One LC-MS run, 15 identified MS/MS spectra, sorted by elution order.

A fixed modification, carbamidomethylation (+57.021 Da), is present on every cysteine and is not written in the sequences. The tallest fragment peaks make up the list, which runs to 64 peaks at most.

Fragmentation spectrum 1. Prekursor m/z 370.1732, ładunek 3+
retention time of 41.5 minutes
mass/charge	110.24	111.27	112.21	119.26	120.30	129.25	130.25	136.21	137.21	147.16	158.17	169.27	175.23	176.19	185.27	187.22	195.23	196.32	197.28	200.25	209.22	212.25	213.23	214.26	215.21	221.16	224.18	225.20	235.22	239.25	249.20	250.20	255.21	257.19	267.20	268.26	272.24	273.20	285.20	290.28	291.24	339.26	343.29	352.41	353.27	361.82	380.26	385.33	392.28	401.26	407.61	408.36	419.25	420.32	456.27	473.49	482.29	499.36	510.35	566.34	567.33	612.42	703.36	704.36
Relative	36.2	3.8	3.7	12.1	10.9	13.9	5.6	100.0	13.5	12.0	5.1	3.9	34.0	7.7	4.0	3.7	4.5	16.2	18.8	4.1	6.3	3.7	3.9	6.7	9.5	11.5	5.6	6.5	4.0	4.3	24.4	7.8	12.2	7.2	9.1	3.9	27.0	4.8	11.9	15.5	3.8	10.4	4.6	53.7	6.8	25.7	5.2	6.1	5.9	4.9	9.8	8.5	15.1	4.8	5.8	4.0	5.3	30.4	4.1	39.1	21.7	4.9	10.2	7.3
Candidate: YLEHFEDR
Conf.: secure
Fragment annotation: imm(H) 110.24 | imm(Y) 136.21 | y1-NH3 158.17 | y1 175.23 | a2 249.20 | b4(2+) or y2-H2O 272.24 | y2 290.28 | y5(2+) 352.41 | y3 419.25 | y3 13C 420.32 | y7(2+) 473.49 | y4 566.34 | y5 703.36

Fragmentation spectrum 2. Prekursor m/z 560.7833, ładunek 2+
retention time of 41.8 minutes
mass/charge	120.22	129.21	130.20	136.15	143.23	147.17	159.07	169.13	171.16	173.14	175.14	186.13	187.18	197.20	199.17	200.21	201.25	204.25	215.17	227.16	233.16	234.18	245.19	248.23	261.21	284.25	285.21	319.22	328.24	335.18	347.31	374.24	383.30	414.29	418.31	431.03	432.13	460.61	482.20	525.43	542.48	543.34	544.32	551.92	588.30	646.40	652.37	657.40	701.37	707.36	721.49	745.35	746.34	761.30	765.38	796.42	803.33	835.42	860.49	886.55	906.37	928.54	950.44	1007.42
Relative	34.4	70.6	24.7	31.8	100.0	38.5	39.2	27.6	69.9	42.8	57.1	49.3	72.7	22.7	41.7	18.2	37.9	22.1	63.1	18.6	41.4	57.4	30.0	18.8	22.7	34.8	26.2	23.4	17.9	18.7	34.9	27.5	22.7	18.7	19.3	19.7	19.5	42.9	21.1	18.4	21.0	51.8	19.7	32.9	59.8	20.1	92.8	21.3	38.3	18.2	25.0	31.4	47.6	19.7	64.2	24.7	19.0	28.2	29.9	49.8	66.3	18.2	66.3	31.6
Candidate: AVGQLGLM[Oxidation]CR
Conf.: secure
Fragment annotation: a2 143.23 | b2 171.16 | y1 175.14 | a4 328.24 | y2 335.18 | y6(2+) 383.30 | y3 482.20 | y9(2+) 525.43 | precursor-H2O(2+) 551.92 | y5 652.37 | y6 765.38 | b9-H2O 928.54 | y8 950.44

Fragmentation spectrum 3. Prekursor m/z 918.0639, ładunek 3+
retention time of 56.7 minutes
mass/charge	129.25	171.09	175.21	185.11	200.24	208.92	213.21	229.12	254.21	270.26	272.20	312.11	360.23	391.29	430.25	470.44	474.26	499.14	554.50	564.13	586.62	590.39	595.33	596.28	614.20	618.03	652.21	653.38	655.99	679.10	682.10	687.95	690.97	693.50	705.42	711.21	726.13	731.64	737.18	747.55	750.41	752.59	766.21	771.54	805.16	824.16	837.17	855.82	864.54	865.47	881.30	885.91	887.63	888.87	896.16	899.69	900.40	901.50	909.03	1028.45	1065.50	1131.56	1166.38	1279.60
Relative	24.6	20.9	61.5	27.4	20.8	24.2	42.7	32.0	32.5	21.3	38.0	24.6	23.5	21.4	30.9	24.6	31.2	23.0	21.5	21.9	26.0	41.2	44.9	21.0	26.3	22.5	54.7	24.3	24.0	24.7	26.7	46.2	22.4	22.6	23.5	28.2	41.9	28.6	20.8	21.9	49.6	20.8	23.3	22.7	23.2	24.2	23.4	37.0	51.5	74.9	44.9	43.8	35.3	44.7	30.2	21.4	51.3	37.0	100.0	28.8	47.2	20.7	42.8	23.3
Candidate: DPEEGGM[Oxidation]RPNQM[Oxidation]VLTSIDCPTCGR
Conf.: probable
Fragment annotation: y1 175.21 | a2 185.11 | b2 213.21 | y5 590.39 | b12-H2O(2+) 679.10 | b12(2+) 687.95 | y6 750.41 | y7 865.47 | y9 1065.50 | y11 1279.60

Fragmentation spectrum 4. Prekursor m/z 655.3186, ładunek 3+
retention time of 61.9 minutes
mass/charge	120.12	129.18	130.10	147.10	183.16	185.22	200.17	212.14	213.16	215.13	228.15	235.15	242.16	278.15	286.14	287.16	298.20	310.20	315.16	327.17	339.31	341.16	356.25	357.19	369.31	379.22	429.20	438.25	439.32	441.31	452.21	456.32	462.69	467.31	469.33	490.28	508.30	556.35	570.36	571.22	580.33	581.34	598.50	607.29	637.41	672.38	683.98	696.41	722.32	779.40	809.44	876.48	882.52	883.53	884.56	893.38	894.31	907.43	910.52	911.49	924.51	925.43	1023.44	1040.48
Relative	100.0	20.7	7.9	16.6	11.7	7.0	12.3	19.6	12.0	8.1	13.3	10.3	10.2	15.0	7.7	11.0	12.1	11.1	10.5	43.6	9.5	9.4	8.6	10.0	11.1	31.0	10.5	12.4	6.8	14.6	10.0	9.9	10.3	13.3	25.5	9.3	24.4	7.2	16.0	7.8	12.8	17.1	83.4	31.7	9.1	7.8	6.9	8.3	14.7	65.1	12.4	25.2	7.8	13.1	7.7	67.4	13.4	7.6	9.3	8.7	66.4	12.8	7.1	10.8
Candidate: KLNIEPNDFNGDVETMK
Conf.: secure
Fragment annotation: imm(F) 120.12 | y1 147.10 | b4(2+) 235.15 | b2 242.16 | y2 278.15 | b3 356.25 | y3 379.22 | y8-H2O(2+) 438.25 | a4 441.31 | b8(2+) 462.69 | b4 469.33 | y4-H2O 490.28 | y4 508.30 | a5 570.36 | b5-H2O 580.33 | b5-NH3 581.34 | b5 598.50 | y5 607.29 | y12(2+) 683.98 | y6 722.32 | y7 779.40 | b7 809.44 | y8 893.38 | y8 13C 894.31 | b8-NH3 907.43 | b8 924.51 | b8 13C 925.43 | y9-NH3 1023.44 | y9 1040.48

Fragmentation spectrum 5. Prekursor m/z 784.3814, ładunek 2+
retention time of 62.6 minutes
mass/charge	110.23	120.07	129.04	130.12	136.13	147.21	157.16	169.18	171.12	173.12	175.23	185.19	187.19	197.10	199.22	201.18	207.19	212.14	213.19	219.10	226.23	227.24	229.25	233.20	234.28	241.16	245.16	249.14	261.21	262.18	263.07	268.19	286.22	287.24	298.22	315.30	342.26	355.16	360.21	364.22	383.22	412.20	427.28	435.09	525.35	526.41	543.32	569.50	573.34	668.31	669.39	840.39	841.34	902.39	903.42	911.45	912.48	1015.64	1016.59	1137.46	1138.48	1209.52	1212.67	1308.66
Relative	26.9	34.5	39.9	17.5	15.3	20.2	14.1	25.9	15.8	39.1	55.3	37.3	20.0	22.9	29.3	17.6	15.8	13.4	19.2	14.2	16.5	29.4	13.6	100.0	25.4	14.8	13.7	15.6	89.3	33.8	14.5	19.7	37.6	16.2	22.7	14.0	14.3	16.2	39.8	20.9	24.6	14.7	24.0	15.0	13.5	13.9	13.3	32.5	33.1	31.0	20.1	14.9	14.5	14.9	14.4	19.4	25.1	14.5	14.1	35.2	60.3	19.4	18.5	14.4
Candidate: FIVAPEAGDYACVR
Conf.: secure
Fragment annotation: imm(Y) 136.13 | y1-H2O 157.16 | y1 175.23 | a2 233.20 | b2 261.21 | b3-H2O 342.26 | b3 360.21 | y10(2+) 569.50 | y5 668.31 | y7 840.39 | y8 911.45 | y10 1137.46

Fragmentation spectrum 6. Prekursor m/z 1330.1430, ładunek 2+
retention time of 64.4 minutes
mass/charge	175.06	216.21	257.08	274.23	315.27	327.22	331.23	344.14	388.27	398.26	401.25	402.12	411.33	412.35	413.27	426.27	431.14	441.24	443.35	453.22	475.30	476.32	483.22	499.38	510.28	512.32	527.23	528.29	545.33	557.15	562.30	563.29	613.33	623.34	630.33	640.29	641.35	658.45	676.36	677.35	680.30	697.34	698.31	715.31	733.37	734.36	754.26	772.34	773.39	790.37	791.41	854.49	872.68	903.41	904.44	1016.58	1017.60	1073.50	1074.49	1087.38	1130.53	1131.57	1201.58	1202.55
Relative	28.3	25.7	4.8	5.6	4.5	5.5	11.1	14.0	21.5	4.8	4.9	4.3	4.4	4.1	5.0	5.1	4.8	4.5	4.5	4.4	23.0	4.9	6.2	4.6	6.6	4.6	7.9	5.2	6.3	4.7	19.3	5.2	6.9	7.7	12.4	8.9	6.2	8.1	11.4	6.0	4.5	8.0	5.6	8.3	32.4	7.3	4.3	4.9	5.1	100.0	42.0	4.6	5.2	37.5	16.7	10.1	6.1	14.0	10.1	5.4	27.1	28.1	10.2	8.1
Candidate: SQQSGGLGGSGGLGGGSNAGGLLGGNSSGGVR
Conf.: secure
Fragment annotation: y1 175.06 | b2 216.21 | y2-NH3 257.08 | y2 274.23 | b3-NH3 327.22 | y3 331.23 | b3 344.14 | y4 388.27 | b4-H2O 413.27 | b4 431.14 | y5 475.30 | y5 13C 476.32 | b6-H2O 527.23 | y6 562.30 | y6 13C 563.29 | a7 630.33 | b7-H2O 640.29 | b7 658.45 | y7 676.36 | y7 13C 677.35 | b8-H2O 697.34 | b8 715.31 | y8 733.37 | y8 13C 734.36 | b9-H2O 754.26 | y9-NH3 773.39 | y9 790.37 | y9 13C 791.41 | y10 903.41 | y10 13C 904.44 | y11 1016.58 | y11 13C 1017.60 | y12 1073.50 | y12 13C 1074.49 | y13 1130.53 | y14 1201.58 | y14 13C 1202.55

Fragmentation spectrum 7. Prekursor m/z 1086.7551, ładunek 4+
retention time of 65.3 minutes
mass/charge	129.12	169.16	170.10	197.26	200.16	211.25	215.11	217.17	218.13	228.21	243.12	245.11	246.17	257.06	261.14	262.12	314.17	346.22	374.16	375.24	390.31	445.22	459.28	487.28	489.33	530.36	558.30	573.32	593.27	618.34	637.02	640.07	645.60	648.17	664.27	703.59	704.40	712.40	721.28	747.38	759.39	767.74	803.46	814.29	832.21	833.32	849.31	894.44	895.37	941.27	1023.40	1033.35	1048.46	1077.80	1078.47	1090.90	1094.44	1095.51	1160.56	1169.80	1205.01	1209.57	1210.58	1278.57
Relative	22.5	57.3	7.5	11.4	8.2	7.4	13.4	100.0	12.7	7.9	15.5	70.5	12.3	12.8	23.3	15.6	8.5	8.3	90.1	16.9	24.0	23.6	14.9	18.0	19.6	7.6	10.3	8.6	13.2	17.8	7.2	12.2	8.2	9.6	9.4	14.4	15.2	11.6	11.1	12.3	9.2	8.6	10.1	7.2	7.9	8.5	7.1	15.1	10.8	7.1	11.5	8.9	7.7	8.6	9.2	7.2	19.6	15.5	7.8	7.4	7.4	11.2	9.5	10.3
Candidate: LMEIAQQQHAQQQAGSADASANNAKDDDVVDAEFEEVKDK
Conf.: secure
Fragment annotation: y1-H2O 129.12 | a2 217.17 | b2 245.11 | y2 262.12 | a3 346.22 | b3 374.16 | b3 13C 375.24 | y3 390.31 | a4 459.28 | b4 487.28 | y4 489.33 | a5 530.36 | b5 558.30 | y5 618.34 | b11(2+) 640.07 | y6 747.38 | b14(2+) 803.46 | b7 814.29 | b15(2+) 832.21 | y7 894.44 | y7 13C 895.37 | y8 1023.40 | y9 1094.44 | y9 13C 1095.51 | y21-H2O(2+) 1160.56 | y21(2+) 1169.80 | y22(2+) 1205.01 | y10 1209.57 | y10 13C 1210.58 | b11 1278.57

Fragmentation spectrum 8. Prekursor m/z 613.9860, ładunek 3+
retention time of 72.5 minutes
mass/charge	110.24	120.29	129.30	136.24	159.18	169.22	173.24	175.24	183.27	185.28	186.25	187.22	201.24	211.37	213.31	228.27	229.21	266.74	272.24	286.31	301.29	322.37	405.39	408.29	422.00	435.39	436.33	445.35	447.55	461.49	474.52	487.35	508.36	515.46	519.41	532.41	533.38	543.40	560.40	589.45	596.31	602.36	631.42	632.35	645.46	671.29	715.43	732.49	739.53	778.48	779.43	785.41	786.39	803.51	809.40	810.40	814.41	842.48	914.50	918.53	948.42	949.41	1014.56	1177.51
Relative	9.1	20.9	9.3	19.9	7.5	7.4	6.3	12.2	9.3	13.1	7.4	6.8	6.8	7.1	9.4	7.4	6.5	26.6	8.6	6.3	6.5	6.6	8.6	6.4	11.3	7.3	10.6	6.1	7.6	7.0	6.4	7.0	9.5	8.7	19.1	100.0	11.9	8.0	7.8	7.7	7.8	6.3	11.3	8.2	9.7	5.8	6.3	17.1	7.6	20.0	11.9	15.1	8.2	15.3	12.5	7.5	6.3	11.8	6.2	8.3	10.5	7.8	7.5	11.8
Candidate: LNAHPEM[Oxidation]LDASIPLFR
Conf.: secure
Fragment annotation: imm(H) 110.24 | imm(F) 120.29 | y1 175.24 | b2 228.27 | y4(2+) 266.74 | y2 322.37 | b7(2+) 405.39 | a4 408.29 | y3 435.39 | b4 436.33 | b9(2+) 519.41 | y4 532.41 | b11-H2O(2+) 589.45 | y5 645.46 | y6-NH3 715.43 | y6 732.49 | y7 803.51 | b7 809.40 | b7 13C 810.40 | y8 918.53

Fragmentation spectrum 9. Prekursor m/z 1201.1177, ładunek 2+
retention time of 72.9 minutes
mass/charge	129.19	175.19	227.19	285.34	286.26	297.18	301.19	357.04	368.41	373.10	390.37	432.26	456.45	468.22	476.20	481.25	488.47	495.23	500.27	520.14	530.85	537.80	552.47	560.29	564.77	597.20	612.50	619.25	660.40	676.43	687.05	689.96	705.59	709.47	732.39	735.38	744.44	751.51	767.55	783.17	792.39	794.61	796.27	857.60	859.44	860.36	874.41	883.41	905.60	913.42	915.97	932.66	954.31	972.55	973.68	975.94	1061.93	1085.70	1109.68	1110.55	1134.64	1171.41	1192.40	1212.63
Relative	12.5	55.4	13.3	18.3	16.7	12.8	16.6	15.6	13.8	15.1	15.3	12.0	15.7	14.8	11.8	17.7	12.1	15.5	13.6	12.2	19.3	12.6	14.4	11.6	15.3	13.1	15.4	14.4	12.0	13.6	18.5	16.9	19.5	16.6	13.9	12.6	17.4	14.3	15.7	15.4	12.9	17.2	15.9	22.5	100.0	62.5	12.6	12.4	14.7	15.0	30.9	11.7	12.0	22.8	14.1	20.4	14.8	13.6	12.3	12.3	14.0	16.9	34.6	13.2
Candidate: VVQEDRFTTIHIQELACVSR
Conf.: probable
Fragment annotation: y1 175.19 | b4 456.45 | y6 705.59 | b6-H2O 709.47 | b7-NH3 857.60 | b7 874.41 | y15(2+) 915.97 | precursor-H2O(2+) 1192.40 | y10 1212.63

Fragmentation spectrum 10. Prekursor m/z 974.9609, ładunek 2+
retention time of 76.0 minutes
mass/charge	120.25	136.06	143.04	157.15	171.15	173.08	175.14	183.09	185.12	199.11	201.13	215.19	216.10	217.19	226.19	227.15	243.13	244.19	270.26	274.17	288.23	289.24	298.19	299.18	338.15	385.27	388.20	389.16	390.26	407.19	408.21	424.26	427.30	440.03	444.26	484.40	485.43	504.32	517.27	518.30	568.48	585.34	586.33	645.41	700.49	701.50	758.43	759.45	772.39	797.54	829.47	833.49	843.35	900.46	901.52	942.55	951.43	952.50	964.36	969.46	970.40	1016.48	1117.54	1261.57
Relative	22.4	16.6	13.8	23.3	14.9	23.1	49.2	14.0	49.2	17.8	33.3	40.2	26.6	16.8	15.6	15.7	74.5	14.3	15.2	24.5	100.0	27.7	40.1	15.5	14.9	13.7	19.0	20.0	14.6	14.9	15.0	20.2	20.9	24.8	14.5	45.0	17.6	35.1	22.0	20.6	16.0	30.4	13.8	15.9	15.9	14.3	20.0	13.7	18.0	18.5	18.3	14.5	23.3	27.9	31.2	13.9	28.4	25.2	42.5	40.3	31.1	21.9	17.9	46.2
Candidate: GLTDGDEPTVMTLDESLR
Conf.: probable
Fragment annotation: a2 143.04 | y1-H2O 157.15 | b2 171.15 | y1 175.14 | y2-H2O 270.26 | y2 288.23 | b5 444.26 | y4 504.32 | y7 833.49 | y8 964.36 | y11 1261.57

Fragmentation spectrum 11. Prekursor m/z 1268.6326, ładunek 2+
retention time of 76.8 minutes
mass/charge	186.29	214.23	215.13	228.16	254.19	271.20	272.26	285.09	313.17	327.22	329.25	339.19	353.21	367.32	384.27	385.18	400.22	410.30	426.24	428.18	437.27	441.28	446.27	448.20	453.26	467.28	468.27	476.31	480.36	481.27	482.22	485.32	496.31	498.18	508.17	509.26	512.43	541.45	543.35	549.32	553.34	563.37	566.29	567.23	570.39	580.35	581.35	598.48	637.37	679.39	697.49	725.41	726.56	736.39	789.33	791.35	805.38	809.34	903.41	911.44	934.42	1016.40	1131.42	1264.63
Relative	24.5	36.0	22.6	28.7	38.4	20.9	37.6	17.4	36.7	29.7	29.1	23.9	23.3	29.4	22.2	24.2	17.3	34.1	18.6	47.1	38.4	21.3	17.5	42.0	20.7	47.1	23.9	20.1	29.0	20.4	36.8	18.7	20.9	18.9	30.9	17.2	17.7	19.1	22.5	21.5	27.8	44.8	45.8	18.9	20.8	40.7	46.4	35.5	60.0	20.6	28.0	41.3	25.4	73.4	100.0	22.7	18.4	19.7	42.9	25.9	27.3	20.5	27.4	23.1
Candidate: GITINVVQPGPIDTDINPEDGPM[Oxidation]K
Conf.: probable
Fragment annotation: b3-H2O 254.19 | b3 272.26 | b4-H2O 367.32 | b4 385.18 | y4 448.20 | b5-NH3 482.22 | y5 563.37 | a6 570.39 | b6-H2O 580.35 | b6-NH3 581.35 | b6 598.48 | b7-H2O 679.39 | b7 697.49 | y7 789.33 | y8 903.41 | y9 1016.40 | y10 1131.42

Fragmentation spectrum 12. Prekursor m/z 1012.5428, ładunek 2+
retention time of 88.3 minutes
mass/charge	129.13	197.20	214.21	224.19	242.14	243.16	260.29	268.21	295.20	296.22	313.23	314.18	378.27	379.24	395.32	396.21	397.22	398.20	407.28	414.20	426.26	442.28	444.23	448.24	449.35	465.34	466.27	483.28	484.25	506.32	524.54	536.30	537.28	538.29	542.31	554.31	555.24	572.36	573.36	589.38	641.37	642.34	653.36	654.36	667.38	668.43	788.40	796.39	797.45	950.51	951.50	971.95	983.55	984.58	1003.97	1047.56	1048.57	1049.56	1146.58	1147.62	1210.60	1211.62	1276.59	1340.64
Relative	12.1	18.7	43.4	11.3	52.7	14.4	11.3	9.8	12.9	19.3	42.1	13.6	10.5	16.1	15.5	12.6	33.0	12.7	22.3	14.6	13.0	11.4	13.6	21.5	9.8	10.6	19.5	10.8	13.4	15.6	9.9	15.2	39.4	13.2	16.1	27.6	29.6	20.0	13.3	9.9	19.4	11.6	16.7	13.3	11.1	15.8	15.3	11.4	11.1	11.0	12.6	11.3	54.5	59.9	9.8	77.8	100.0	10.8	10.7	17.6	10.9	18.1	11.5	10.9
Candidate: QLATSAIEYPPSLFVM[Oxidation]IK
Conf.: secure
Fragment annotation: y1-H2O 129.13 | a2 214.21 | b2-H2O 224.19 | b2 242.14 | y2 260.29 | b3-H2O 295.20 | b3-NH3 296.22 | b3 313.23 | b4-NH3 397.22 | y3 407.28 | b4 414.20 | b5-H2O 483.28 | b5-NH3 484.25 | y4 506.32 | y9(2+) 524.54 | b6-H2O 554.31 | b6-NH3 555.24 | b6 572.36 | y5 653.36 | b7-H2O 667.38 | b7-NH3 668.43 | b8-H2O 796.39 | y8 950.51 | y9 1047.56 | y10 1210.60

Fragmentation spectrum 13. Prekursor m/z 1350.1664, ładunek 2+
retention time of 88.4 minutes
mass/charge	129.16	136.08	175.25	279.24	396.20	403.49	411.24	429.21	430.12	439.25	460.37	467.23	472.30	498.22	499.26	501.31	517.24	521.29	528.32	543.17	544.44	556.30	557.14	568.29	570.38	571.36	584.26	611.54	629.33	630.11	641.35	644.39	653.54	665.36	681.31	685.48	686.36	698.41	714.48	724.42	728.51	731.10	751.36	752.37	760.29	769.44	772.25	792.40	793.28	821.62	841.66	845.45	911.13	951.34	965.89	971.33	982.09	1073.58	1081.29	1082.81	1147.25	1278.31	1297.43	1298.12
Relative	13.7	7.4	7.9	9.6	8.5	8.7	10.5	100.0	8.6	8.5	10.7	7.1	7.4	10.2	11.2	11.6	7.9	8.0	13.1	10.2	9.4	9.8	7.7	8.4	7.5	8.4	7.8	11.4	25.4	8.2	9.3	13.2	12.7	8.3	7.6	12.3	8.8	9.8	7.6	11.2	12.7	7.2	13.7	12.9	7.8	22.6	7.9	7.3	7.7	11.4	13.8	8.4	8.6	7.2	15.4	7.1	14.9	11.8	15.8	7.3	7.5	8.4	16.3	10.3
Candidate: AYSYVNAPDNPNLEFYLVTVPQGK
Conf.: probable
Fragment annotation: y1-H2O 129.16 | imm(Y) 136.08 | y4-H2O 411.24 | y4 429.21 | y4 13C 430.12 | b4-H2O 467.23 | y5 528.32 | a5 556.30 | b5 584.26 | y6 629.33 | b6-NH3 681.31 | b6 698.41 | y7 728.51 | b7-H2O 751.36 | b7 769.44 | y8 841.66

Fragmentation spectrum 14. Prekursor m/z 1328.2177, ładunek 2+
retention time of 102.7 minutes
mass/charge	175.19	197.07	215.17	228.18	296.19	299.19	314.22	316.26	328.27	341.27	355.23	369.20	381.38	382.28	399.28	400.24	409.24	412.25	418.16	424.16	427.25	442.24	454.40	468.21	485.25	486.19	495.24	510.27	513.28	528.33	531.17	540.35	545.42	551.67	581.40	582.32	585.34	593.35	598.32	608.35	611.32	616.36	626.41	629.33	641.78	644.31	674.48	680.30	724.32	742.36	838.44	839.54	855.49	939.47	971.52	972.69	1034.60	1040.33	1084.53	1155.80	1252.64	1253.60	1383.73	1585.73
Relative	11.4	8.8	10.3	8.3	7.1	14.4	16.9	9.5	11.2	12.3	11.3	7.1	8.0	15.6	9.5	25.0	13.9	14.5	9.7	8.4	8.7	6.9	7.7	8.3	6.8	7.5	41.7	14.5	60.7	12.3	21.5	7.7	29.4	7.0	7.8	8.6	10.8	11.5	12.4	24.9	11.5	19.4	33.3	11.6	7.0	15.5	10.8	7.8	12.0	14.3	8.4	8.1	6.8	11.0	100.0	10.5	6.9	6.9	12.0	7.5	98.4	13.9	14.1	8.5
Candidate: ITASGTLPDTLTTMPALPSLEGLTVR
Conf.: probable
Fragment annotation: y1 175.19 | b2-H2O 197.07 | b2 215.17 | b4-H2O 355.23 | b5-H2O 412.25 | b6-H2O 513.28 | y5-NH3 528.33 | b6 531.17 | y5 545.42 | a7 616.36 | b7-H2O 626.41 | b7 644.31 | y6 674.48 | b8-NH3 724.32 | b9-H2O 838.44 | b10-H2O 939.47 | y9 971.52 | y9 13C 972.69 | y10 1084.53 | y11 1155.80 | y12 1252.64 | y12 13C 1253.60 | y13 1383.73 | y15 1585.73

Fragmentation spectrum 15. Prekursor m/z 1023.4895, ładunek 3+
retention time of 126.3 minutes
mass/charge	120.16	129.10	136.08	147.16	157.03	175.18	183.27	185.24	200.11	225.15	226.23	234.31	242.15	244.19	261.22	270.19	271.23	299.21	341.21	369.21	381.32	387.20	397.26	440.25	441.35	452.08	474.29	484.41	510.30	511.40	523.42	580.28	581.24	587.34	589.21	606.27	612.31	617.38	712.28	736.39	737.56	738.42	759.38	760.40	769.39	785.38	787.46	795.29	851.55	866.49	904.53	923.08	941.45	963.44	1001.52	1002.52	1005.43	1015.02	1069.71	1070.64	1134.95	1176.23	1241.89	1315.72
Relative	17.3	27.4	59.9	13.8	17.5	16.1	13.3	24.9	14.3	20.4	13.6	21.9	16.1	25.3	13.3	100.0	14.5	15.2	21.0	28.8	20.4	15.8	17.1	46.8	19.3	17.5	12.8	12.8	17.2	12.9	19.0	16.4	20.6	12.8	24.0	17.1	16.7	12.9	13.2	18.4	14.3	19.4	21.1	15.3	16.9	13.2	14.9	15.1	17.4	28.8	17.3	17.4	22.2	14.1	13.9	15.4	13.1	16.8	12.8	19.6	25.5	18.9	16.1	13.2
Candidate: GVIVAM[Oxidation]TLEEAEAAVHDMLAGNAFGDAGHR
Conf.: probable
Fragment annotation: imm(F) 120.16 | a2 129.10 | b3(2+) 136.08 | b2 or y1-H2O 157.03 | y1 175.18 | y3(2+) or b4(2+) 185.24 | a3 242.15 | b3 270.19 | y3 or b4 369.21 | y4 or b5 440.25 | b6 587.34 | y6 612.31 | y7 759.38 | y10 1001.52 | y20(2+) 1005.43 | y24(2+) 1241.89

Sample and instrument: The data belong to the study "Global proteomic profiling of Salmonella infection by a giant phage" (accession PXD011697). The sample comes from Salmonella phage SPN3US. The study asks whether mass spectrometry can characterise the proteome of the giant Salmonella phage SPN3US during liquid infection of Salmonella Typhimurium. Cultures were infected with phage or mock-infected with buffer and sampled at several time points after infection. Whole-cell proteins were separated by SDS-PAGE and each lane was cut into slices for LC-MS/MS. Sample details: material: cells; medium: M9CA medium with glucose. The peptides come from proteins digested with trypsin. Which instrument? Orbitrap Fusion Lumos. The fragment scans are low resolution (about ±0.5 m/z).